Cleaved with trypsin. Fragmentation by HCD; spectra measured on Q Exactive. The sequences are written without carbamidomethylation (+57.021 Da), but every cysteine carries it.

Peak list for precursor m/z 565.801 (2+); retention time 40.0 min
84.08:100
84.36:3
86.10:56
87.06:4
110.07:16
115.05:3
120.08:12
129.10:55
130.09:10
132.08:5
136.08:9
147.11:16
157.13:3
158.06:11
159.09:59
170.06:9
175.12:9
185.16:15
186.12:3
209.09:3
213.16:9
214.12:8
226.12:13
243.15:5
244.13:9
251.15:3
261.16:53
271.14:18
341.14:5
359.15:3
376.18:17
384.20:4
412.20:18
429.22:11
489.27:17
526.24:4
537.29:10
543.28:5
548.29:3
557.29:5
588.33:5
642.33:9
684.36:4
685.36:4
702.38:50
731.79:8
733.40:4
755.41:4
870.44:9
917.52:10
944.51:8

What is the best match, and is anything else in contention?
WK(gg)NVLDNK (0.99)

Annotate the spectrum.
147.11 y1
261.16 y2
376.18 y3
489.27 y4
588.33 y5
702.38 y6
944.51 y7
429.22 b2
642.33 b4
755.41 b5
870.44 b6
129.10 y1-H2O
130.09 y1-NH3
243.15 y2-H2O
244.13 y2-NH3
359.15 y3-NH3
684.36 y6-H2O
685.36 y6-NH3
412.20 b2-NH3
526.24 b3-NH3
557.29 parent-NH3^2+
185.16 VL-CO internal
186.12 NV-CO internal
213.16 VL internal
214.12 NV internal
84.08 immonium K-NH3
86.10 immonium L/I
87.06 immonium N
159.09 immonium W